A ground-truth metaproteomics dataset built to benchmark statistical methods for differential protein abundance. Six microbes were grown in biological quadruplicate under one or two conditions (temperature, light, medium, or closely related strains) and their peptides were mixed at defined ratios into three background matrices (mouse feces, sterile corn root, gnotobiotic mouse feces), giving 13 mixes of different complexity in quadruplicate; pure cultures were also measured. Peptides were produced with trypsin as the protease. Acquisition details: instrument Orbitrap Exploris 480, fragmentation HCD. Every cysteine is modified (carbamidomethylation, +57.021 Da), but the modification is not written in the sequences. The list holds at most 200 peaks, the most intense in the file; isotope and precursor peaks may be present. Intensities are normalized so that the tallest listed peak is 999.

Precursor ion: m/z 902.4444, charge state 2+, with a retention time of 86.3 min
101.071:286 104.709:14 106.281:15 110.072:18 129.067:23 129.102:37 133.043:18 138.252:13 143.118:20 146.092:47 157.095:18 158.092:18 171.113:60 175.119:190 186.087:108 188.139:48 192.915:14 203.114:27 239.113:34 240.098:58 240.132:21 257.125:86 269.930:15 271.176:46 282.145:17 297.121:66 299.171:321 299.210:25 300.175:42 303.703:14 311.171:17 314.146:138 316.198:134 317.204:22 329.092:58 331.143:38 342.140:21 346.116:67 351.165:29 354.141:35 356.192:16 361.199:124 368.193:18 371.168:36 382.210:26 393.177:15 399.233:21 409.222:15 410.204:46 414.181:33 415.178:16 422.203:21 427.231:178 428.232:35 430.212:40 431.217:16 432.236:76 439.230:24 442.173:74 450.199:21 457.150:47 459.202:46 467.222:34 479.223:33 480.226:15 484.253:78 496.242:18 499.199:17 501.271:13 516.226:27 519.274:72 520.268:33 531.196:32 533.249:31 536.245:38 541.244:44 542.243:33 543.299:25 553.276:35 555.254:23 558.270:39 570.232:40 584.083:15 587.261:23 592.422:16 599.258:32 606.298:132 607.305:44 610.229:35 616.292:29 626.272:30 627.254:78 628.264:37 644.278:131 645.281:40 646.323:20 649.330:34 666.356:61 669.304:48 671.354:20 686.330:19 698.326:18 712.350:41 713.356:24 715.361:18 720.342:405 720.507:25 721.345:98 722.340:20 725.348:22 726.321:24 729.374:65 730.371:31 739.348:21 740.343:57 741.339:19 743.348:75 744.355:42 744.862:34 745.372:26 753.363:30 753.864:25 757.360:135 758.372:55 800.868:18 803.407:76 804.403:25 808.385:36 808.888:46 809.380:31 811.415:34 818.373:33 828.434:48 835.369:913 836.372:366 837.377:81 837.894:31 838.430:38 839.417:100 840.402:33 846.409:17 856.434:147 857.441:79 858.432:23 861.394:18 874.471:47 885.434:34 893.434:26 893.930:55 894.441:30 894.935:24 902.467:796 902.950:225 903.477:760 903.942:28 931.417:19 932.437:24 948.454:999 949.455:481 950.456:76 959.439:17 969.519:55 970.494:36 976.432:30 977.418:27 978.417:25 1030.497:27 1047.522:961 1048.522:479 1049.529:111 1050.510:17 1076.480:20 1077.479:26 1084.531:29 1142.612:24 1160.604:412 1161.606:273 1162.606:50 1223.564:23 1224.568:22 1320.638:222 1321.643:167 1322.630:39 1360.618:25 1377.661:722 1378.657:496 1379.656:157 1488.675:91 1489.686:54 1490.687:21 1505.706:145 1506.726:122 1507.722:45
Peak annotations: 175.119 -> y(1) +R, 361.199 -> y(2) +W, 432.236 -> y(3) +A, 606.298 -> y(5) +SS, 720.342 -> y(6) +N, 835.369 -> y(7) +D, 948.454 -> y(8) +I, 1047.522 -> y(9) +V, 1160.604 -> y(10) +I, 1320.638 -> y(11) +C, 1377.661 -> y(12) +G, 1505.706 -> y(13) +Q, 753.363 -> y(13)++, 171.113 -> b(2) +IG, 299.171 -> b(3) +Q, 427.231 -> b(4) +Q, 484.253 -> b(5) +G, 644.278 -> b(6) +C, 757.360 -> b(7) +I, 856.434 -> b(8) +V, 969.519 -> b(9) +I, 158.092 -> y(1)-NH3, 931.417 -> y(8)-NH3, 1030.497 -> y(9)-NH3, 1360.618 -> y(12)-NH3, 1488.675 -> y(13)-NH3, 808.385 -> y(14)-H2O++, 282.145 -> b(3)-NH3, 409.222 -> b(4)-H2O, 410.204 -> b(4)-NH3, 467.222 -> b(5)-NH3, 626.272 -> b(6)-H2O, 627.254 -> b(6)-NH3, 739.348 -> b(7)-H2O, 740.343 -> b(7)-NH3, 838.430 -> b(8)-H2O, 839.417 -> b(8)-NH3, 143.118 -> a(2), 271.176 -> a(3), 399.233 -> a(4), 729.374 -> a(7), 828.434 -> a(8), 893.434 -> parent-H2O++, 893.930 -> parent-NH3++, 186.087 -> internal GQ, 257.125 -> internal QQ, 314.146 -> internal GQQ, 331.143 -> internal GCI, 346.116 -> internal QGC, 371.168 -> internal GQQG, 430.212 -> internal GCIV, 459.202 -> internal QGCI, 101.071 -> imm. Q, 133.043 -> imm. C(cam), 300.175 -> b(3) 13C, 428.232 -> b(4) 13C, 431.217 -> internal GCIV 13C, 607.305 -> y(5) 13C, 645.281 -> b(6) 13C, 721.345 -> y(6) 13C, 730.371 -> a(7) 13C, 753.864 -> y(13)++ 13C, 808.888 -> y(14)-H2O++ 13C, 836.372 -> y(7) 13C, 837.377 -> y(7) 13C2, 857.441 -> b(8) 13C, 949.455 -> y(8) 13C, 950.456 -> y(8) 13C2, 1048.522 -> y(9) 13C, 1049.529 -> y(9) 13C2, 1161.606 -> y(10) 13C, 1162.606 -> y(10) 13C2, 1321.643 -> y(11) 13C, 1378.657 -> y(12) 13C, 1379.656 -> y(12) 13C2, 1489.686 -> y(13)-NH3 13C, 1490.687 -> y(13)-NH3 13C2
Possible sequences:
1. IGQQGCIVIDNSSAWR (secure)
Mods: only the fixed ones
Explained intensity: 68%
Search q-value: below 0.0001
Measured neutral mass: 1802.874 Da